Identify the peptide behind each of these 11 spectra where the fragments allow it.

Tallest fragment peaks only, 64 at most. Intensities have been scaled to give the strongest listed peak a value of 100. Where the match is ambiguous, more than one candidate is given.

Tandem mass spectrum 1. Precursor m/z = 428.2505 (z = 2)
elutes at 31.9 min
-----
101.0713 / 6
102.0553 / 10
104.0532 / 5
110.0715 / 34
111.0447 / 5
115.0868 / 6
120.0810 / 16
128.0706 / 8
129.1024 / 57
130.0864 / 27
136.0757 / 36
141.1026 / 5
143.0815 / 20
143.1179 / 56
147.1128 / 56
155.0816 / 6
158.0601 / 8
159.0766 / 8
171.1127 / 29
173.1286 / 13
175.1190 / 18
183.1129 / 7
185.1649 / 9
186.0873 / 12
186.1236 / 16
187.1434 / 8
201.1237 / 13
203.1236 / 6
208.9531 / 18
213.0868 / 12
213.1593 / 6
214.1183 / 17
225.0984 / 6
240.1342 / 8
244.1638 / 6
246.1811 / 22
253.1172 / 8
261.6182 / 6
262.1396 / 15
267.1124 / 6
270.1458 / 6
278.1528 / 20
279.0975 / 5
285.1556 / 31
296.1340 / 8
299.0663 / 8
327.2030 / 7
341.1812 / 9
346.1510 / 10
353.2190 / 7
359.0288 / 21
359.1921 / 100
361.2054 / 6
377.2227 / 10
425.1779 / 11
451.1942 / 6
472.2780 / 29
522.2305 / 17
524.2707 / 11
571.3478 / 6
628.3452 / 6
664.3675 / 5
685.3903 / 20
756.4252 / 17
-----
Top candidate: VANVLPDK
Match probability: 0.99
Modified residues: none; Mass error: +0.3 ppm; Share of listed intensity explained: 46%; Stretches of unproven order: none
What each peak is: {"359.1921": "y3", "129.1024": "y1-H2O", "143.1179": "a2", "147.1128": "y1", "285.1556": "b3", "472.2780": "y4", "171.1127": "b2", "130.0864": "y1-NH3", "685.3903": "y6", "756.4252": "y7", "262.1396": "y2", "341.1812": "y3-H2O", "327.2030": "internal NVL", "571.3478": "y5"}

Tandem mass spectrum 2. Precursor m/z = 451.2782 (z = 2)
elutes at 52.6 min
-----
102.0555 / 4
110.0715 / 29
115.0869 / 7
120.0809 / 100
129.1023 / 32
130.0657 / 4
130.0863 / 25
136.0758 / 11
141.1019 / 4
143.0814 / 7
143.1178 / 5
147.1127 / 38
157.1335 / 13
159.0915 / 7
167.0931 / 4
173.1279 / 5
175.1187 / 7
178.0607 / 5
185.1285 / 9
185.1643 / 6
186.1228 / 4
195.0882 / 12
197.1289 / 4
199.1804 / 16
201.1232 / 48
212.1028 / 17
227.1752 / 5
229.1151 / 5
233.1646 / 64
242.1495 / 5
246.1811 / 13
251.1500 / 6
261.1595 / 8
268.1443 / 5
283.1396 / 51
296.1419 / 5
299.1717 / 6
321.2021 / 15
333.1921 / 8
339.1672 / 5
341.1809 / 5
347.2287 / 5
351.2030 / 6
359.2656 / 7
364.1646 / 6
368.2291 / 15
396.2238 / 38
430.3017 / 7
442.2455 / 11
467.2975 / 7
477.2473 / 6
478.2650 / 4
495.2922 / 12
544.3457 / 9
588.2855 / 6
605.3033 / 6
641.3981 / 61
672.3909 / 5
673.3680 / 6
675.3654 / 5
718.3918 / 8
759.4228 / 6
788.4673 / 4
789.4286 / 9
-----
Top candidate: IFPNALVK
Match probability: 0.99
Modified residues: none; Mass error: -1.6 ppm; Share of listed intensity explained: 60%; Stretches of unproven order: none
What each peak is: {"120.0809": "imm. F", "233.1646": "a2", "641.3981": "y6", "283.1396": "internal PNA", "396.2238": "internal PNAL", "147.1127": "y1", "129.1023": "y1-H2O", "130.0863": "y1-NH3", "212.1028": "internal PN", "321.2021": "y6++", "157.1335": "internal AL-CO", "246.1811": "y2", "495.2922": "internal PNALV", "185.1285": "internal AL", "544.3457": "y5", "261.1595": "b2", "359.2656": "y3", "430.3017": "y4", "299.1717": "internal NAL", "788.4673": "y7"}

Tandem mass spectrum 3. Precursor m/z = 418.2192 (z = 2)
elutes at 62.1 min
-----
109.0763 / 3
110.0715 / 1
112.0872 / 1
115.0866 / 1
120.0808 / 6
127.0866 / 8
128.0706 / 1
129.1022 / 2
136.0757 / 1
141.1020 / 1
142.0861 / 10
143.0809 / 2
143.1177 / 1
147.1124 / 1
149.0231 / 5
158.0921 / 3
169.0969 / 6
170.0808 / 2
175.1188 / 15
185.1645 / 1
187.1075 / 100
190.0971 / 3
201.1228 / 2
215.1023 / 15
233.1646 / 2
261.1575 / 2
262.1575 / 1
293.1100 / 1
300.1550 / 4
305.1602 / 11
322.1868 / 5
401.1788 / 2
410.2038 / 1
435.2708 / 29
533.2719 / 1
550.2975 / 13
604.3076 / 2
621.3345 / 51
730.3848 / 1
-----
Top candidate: DVADIFR
Match probability: 0.99
Modified residues: none; Mass error: +0.3 ppm; Share of listed intensity explained: 81%; Stretches of unproven order: D1-V2
What each peak is: {"187.1075": "a2", "621.3345": "y5", "435.2708": "y3", "215.1023": "b2", "175.1188": "y1", "550.2975": "y4", "305.1602": "y2-NH3", "120.0808": "imm. F", "322.1868": "y2", "300.1550": "internal ADI", "158.0921": "y1-NH3", "261.1575": "internal IF", "233.1646": "internal IF-CO", "604.3076": "y5-NH3", "533.2719": "y4-NH3", "112.0872": "imm. R-NH3"}

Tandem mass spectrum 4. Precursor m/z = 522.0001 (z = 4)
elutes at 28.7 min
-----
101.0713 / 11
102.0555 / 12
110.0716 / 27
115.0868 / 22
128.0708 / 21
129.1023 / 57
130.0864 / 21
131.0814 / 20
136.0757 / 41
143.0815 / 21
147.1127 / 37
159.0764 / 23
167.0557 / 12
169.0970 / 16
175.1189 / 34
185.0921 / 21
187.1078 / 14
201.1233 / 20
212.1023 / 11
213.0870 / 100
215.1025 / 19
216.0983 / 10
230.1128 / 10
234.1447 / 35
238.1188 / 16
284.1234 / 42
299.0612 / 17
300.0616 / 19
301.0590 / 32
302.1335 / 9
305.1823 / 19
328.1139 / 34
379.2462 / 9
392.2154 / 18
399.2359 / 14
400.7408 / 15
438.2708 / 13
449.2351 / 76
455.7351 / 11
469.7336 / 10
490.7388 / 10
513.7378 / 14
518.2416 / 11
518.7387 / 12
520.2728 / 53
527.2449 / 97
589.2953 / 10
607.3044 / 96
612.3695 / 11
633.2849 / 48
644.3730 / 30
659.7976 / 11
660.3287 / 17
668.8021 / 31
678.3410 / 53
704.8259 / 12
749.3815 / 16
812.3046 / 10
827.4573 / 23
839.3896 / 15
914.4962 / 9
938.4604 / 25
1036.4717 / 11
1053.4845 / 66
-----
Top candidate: KLHEEDSVDPDAAASAGSASK
Match probability: 0.99
Modified residues: none; Mass error: +2.6 ppm; Share of listed intensity explained: 76%; Stretches of unproven order: K1-H3, E4-S7, P10-D11
What each peak is: {"213.0870": "internal DP", "527.2449": "b9++", "607.3044": "y7", "449.2351": "y5", "1053.4845": "b9", "129.1023": "y1-H2O", "678.3410": "y8", "520.2728": "y6", "633.2849": "b11++", "284.1234": "internal PDA", "147.1127": "y1", "234.1447": "y2", "328.1139": "internal DPD", "668.8021": "b12++", "110.0716": "imm. H", "938.4604": "b8", "159.0764": "internal AS", "115.0868": "internal AA-CO", "185.0921": "internal DP-CO", "143.0815": "internal AA", "130.0864": "y1-NH3", "131.0814": "internal AS-CO", "305.1823": "y3", "215.1025": "internal VD", "392.2154": "y4", "660.3287": "y8-H2O", "169.0970": "internal SV-H2O", "749.3815": "y9", "839.3896": "b7", "187.1078": "internal SV", "102.0555": "imm. E", "518.7387": "b9-H2O++ M+1", "518.2416": "b9-H2O++", "212.1023": "internal AAS-H2O", "659.7976": "b12-H2O++", "216.0983": "internal SAG", "230.1128": "internal AAS", "469.7336": "b8++", "589.2953": "y7-H2O", "302.1335": "internal DSV", "379.2462": "b3"}

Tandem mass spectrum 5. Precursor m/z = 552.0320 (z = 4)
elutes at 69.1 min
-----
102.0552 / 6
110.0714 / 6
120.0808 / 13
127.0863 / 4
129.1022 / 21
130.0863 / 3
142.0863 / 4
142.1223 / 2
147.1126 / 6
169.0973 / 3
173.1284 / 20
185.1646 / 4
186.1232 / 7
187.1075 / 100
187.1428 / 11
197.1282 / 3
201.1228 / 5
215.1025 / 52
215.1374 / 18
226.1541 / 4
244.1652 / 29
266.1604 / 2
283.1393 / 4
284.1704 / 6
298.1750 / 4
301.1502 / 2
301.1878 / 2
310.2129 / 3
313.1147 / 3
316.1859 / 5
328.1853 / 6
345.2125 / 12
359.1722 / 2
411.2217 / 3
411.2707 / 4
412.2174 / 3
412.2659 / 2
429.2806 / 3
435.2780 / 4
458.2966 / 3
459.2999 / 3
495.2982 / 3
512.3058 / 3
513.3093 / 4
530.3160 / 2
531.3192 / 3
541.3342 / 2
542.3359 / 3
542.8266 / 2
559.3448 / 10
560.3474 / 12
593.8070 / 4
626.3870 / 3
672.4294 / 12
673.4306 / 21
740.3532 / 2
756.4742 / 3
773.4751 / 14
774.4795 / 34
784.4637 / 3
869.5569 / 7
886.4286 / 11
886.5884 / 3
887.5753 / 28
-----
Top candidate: SLESNFELVDGKPFNMLHK
Match probability: 0.60
What each peak is: {"129.1022": "y1-H2O", "173.1284": "a2", "120.0808": "imm. F", "886.4286": "y15-NH3++", "110.0714": "imm. H", "102.0552": "imm. E", "284.1704": "y2", "147.1126": "y1", "201.1228": "b2", "593.8070": "y10++", "130.0863": "y1-NH3", "266.1604": "y2-H2O"}

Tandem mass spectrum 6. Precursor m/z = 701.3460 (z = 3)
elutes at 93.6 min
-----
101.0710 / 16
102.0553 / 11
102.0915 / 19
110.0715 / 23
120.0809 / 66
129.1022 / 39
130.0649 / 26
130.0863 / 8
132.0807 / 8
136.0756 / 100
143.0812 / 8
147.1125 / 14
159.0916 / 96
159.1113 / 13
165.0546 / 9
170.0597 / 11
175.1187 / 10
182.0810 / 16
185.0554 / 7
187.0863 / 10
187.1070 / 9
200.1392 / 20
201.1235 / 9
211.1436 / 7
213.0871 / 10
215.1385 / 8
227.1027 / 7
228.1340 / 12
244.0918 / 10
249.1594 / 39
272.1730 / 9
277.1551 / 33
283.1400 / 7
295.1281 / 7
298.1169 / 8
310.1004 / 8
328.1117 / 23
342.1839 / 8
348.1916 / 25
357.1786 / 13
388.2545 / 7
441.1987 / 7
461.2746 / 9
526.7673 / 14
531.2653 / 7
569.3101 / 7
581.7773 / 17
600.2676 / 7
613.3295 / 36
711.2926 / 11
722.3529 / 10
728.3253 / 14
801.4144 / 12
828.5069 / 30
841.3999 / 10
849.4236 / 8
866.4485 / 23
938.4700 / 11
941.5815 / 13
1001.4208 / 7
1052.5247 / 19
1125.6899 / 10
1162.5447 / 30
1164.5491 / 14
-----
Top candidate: NLEGADQLVPDDLMELAMK
Match probability: 0.90
Modified residues: none; Mass error: +4.3 ppm; Share of listed intensity explained: 21%; Stretches of unproven order: N1-L2, G4-D6, P10-L13, M14-M18
What each peak is: {"129.1022": "y1-H2O", "1162.5447": "y10", "200.1392": "a2", "581.7773": "y10++", "101.0710": "imm. Q", "147.1125": "y1", "728.3253": "b7", "357.1786": "b3", "228.1340": "b2", "102.0553": "imm. E", "711.2926": "b7-NH3", "722.3529": "y6", "841.3999": "b8", "130.0863": "y1-NH3", "600.2676": "b6"}

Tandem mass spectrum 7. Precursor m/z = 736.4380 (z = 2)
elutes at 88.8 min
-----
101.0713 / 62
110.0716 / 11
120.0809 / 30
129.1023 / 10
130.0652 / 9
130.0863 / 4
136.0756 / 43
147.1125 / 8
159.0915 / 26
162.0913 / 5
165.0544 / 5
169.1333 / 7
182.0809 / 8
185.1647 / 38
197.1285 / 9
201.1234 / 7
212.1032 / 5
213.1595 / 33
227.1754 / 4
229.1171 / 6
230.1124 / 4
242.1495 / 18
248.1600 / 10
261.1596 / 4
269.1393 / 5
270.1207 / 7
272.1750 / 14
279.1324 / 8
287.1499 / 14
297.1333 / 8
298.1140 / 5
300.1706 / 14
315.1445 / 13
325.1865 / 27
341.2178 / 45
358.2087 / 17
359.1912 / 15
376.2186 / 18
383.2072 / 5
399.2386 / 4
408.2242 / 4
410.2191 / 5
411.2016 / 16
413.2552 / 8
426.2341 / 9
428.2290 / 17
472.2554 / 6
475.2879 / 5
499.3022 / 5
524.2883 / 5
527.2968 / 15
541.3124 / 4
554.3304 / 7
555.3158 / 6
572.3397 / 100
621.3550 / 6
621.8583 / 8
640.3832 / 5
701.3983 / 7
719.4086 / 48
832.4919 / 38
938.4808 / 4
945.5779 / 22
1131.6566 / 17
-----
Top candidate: VLQWILFPVQTK
Match probability: 0.99
Modified residues: none; Mass error: +1.1 ppm; Share of listed intensity explained: 82%; Stretches of unproven order: V1-L2
What each peak is: {"572.3397": "y5", "101.0713": "imm. Q", "719.4086": "y6", "341.2178": "b3", "185.1647": "a2", "832.4919": "y7", "213.1595": "b2", "120.0809": "imm. F", "325.1865": "internal PVQ", "159.0915": "imm. W", "945.5779": "y8", "242.1495": "internal LQ", "376.2186": "y3", "428.2290": "internal LQW", "358.2087": "y3-H2O", "1131.6566": "y9", "359.1912": "y3-NH3", "527.2968": "b4", "287.1499": "internal QW-CO", "300.1706": "internal WI", "272.1750": "internal WI-CO", "315.1445": "internal QW", "129.1023": "y1-H2O", "248.1600": "y2", "426.2341": "internal PVQT", "197.1285": "internal PV", "147.1125": "y1", "621.8583": "y10-H2O++ M+1", "413.2552": "internal WIL", "169.1333": "internal PV-CO", "554.3304": "y5-H2O", "701.3983": "y6-H2O", "555.3158": "y5-NH3", "472.2554": "internal FPVQ", "621.3550": "y10-H2O++", "499.3022": "a4", "212.1032": "internal QT-H2O", "475.2879": "y4", "640.3832": "b5", "130.0863": "y1-NH3", "230.1124": "internal QT", "261.1596": "internal LF", "227.1754": "internal IL", "541.3124": "internal LQWI"}

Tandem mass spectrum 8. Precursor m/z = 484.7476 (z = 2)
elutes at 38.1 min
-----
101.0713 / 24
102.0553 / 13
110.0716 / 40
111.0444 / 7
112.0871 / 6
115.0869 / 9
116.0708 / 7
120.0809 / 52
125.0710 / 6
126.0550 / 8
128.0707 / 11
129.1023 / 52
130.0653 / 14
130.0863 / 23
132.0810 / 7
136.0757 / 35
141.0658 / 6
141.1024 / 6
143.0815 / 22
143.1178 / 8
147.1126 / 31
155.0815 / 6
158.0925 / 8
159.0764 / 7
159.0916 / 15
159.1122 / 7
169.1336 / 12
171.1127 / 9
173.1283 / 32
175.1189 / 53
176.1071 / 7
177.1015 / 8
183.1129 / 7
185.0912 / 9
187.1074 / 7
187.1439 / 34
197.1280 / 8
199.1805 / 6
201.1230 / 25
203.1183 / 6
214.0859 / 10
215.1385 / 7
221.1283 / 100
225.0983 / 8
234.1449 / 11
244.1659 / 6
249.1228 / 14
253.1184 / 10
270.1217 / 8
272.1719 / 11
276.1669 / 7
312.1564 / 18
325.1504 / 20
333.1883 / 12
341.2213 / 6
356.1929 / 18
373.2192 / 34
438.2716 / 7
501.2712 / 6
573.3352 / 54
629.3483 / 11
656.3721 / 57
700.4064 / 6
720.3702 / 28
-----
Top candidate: TFM[+15.9949]SLPTR
Match probability: 0.99
Modified residues: oxidation on M3; Mass error: +1.0 ppm; Share of listed intensity explained: 38%; Stretches of unproven order: T1-F2, S4-L5
What each peak is: {"221.1283": "a2", "656.3721": "y6-CH4SO", "573.3352": "y5", "175.1189": "y1", "120.0809": "imm. F", "373.2192": "y3", "720.3702": "y6", "356.1929": "y3-NH3", "249.1228": "b2", "158.0925": "y1-NH3", "276.1669": "y2", "112.0871": "imm. R-NH3"}

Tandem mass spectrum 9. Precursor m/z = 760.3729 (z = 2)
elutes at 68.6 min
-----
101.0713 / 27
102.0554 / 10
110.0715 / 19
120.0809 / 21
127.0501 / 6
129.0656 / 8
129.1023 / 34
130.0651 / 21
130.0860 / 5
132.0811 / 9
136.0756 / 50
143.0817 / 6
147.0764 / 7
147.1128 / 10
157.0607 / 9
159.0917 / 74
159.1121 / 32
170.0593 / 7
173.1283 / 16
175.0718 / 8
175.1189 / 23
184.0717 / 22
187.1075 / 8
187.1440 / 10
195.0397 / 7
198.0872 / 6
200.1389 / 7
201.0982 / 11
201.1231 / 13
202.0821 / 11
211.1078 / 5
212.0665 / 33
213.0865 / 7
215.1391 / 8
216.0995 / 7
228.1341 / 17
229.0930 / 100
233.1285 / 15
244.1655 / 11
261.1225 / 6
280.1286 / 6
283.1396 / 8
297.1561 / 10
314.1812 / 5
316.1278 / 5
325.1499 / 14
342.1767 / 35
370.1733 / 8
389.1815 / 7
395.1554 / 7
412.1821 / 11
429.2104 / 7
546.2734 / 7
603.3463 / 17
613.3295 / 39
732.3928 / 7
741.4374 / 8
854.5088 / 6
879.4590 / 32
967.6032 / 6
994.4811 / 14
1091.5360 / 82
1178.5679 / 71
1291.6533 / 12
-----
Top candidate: NNISPDFESVLER
Match probability: 0.99
Modified residues: none; Mass error: -0.1 ppm; Share of listed intensity explained: 54%; Stretches of unproven order: S9-E12
What each peak is: {"229.0930": "b2", "1091.5360": "y9", "1178.5679": "y10", "342.1767": "b3", "212.0665": "b2-NH3", "879.4590": "y7", "159.1121": "internal SV-CO", "175.1189": "y1", "120.0809": "imm. F", "603.3463": "y5", "228.1341": "internal NI", "173.1283": "internal IS-CO", "325.1499": "b3-NH3", "994.4811": "y8", "201.1231": "internal IS", "1291.6533": "y11", "412.1821": "b4-NH3", "201.0982": "a2", "102.0554": "imm. E", "187.1075": "internal SV", "546.2734": "y9++", "213.0865": "internal PD", "429.2104": "b4", "200.1389": "internal NI-CO", "732.3928": "y6", "314.1812": "a3"}

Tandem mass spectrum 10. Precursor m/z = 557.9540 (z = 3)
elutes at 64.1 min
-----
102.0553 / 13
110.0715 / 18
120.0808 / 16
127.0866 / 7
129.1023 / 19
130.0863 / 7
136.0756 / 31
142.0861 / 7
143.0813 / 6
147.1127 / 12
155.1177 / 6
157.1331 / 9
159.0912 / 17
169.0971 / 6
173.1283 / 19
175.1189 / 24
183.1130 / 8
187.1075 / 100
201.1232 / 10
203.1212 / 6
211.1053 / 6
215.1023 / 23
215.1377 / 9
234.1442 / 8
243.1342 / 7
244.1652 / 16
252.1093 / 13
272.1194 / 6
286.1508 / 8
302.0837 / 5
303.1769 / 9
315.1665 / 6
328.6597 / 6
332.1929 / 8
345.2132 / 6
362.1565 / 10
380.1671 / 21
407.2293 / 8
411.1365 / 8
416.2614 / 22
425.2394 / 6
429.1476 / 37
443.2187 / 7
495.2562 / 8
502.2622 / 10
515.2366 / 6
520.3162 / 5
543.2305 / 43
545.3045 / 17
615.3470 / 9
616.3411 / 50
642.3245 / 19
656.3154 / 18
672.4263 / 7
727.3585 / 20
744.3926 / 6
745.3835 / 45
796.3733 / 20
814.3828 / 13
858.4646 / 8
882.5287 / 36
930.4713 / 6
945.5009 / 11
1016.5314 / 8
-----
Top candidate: HNQYIASLEAELQR
Match probability: 0.99
Modified residues: none; Mass error: +1.5 ppm; Share of listed intensity explained: 51%; Stretches of unproven order: H1-N2
What each peak is: {"616.3411": "y5", "745.3835": "y6", "543.2305": "b4", "136.0756": "imm. Y", "175.1189": "y1", "416.2614": "y3", "380.1671": "b3", "796.3733": "b7-H2O", "727.3585": "b6", "173.1283": "internal SL-CO", "110.0715": "imm. H", "656.3154": "b5", "545.3045": "y4", "102.0553": "imm. E", "252.1093": "b2", "814.3828": "b7", "945.5009": "y8", "362.1565": "b3-H2O", "201.1232": "internal SL", "303.1769": "y2", "215.1377": "internal LE-CO", "858.4646": "y7", "1016.5314": "y9", "183.1130": "internal SL-H2O", "286.1508": "y2-NH3", "243.1342": "internal LE", "515.2366": "a4", "328.6597": "b5++", "272.1194": "b4++"}

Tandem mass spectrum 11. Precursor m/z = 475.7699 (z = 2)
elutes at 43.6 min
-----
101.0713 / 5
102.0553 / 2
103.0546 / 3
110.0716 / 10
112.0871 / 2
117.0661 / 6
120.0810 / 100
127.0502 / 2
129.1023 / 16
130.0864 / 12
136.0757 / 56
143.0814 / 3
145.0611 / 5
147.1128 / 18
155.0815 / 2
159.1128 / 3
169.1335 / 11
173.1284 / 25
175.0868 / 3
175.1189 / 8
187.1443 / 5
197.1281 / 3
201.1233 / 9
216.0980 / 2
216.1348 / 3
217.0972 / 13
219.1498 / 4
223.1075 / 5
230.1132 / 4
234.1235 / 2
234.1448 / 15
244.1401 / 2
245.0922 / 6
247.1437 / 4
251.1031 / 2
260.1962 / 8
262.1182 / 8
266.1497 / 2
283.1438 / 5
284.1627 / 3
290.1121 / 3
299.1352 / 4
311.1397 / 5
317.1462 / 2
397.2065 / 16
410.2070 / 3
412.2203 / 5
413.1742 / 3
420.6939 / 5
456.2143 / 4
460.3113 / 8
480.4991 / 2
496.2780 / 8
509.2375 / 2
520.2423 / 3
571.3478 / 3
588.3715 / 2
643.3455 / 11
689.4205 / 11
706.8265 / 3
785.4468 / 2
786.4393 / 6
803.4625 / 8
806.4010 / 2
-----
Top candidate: FNTQSIIK
Match probability: 0.99
Modified residues: none; Mass error: +2.1 ppm; Share of listed intensity explained: 43%; Stretches of unproven order: S5-I6
What each peak is: {"120.0810": "imm. F", "147.1128": "y1", "129.1023": "y1-H2O", "130.0864": "y1-NH3", "689.4205": "y6", "260.1962": "y2", "460.3113": "y4", "262.1182": "b2", "803.4625": "y7", "786.4393": "y7-NH3", "245.0922": "b2-NH3", "101.0713": "imm. Q", "299.1352": "internal TQS-H2O", "571.3478": "y5-NH3", "234.1235": "a2", "785.4468": "y7-H2O", "588.3715": "y5", "317.1462": "internal TQS"}

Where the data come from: The sample derives from Drosophila melanogaster. The enzyme used for digestion was trypsin. The peptide ions were fragmented by HCD; the mass spectrometer was Q Exactive.